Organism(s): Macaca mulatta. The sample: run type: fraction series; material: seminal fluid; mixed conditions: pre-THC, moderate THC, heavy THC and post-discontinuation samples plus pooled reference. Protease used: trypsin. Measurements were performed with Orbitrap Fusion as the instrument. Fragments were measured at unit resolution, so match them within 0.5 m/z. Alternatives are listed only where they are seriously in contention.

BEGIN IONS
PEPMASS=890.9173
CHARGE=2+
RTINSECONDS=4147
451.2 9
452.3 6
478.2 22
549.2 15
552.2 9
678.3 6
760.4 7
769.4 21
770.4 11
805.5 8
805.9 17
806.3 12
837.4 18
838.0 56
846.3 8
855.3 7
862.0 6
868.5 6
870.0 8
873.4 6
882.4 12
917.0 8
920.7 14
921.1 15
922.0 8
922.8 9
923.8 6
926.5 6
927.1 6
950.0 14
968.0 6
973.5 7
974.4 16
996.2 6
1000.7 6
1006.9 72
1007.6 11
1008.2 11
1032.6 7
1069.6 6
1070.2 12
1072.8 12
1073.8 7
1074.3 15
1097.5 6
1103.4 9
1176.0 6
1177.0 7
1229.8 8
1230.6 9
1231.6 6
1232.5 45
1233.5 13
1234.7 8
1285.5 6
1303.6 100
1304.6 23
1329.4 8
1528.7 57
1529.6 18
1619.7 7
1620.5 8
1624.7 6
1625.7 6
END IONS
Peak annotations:
478.2	y4
549.2	y5
678.3	y6
846.3	b4
974.4	b5
1103.4	b6
1232.5	b7
1233.5	b7 isotope
1285.5	b8-H2O
1303.6	b8
1304.6	b8 isotope
1329.4	y11
1528.7	b10
1529.6	b10 isotope
1625.7	b11
Peptide call: (+304.21)-FSC(+57.02)FQEEAPQPH (0.99)
Modifications: a TMTpro tag on the N-terminus and carbamidomethylation on C3; Monoisotopic mass: 1779.8211 Da; Source protein: Extracellular matrix protein 1 (ECM1, A0A5K1UPK1); Species: Macaca mulatta; Neutral mass: 1779.820 Da; Specificity: one end was not made by the enzyme